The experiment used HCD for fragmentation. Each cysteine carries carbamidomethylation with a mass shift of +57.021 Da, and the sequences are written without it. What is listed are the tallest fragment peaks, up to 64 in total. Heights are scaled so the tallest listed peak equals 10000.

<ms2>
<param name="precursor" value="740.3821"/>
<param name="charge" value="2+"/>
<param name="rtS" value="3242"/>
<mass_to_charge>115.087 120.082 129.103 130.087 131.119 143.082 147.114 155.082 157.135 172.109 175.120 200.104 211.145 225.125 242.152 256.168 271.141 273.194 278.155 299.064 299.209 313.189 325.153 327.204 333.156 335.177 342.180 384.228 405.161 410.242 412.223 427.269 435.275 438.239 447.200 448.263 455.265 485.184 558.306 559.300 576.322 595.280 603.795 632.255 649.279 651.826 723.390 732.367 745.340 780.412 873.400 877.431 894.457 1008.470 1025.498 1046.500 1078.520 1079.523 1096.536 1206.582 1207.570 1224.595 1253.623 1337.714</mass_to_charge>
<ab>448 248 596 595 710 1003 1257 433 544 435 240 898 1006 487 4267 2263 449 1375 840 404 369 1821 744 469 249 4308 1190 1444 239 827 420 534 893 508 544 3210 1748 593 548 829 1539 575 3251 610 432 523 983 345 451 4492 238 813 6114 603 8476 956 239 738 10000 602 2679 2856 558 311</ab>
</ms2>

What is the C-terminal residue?
K, lysine.

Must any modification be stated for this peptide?
The answer is no.

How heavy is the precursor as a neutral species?
Taking the proton mass 1.00728 off the m/z and then multiplying by 2 gives 1478.750 Da.

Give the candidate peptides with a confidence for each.
1) AAIQAMNGFQIGMK [0.99]

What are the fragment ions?
115.09 (a2); 120.08 (Imm-F); 129.10 (y1-H2O); 130.09 (y1-NH3); 143.08 (b2); 147.11 (y1); 172.11 (int(QA-CO)); 200.10 (int(QA)); 242.15 (int(IQ)); 256.17 (b3); 278.16 (y2); 313.19 (int(AIQ)); 333.16 (int(GFQ)); 335.18 (y3); 384.23 (b4); 427.27 (a5); 438.24 (b5-NH3); 447.20 (int(NGFQ)); 448.26 (y4); 455.27 (b5); 559.30 (y5-NH3); 576.32 (y5); 723.39 (y6); 780.41 (y7); 877.43 (y8-NH3); 894.46 (y8); 1008.47 (y9-NH3); 1025.50 (y9); 1096.54 (y10); 1207.57 (y11-NH3); 1224.60 (y11)

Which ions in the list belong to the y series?
y1, y2, y3, y4, y5, y6, y7, y8, y9, y10 and y11.

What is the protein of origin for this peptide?
CUGBP Elav-like family member 3 (CELF3, Q5SZQ8), residues 436 to 449; number of other genes with the same peptide: 2.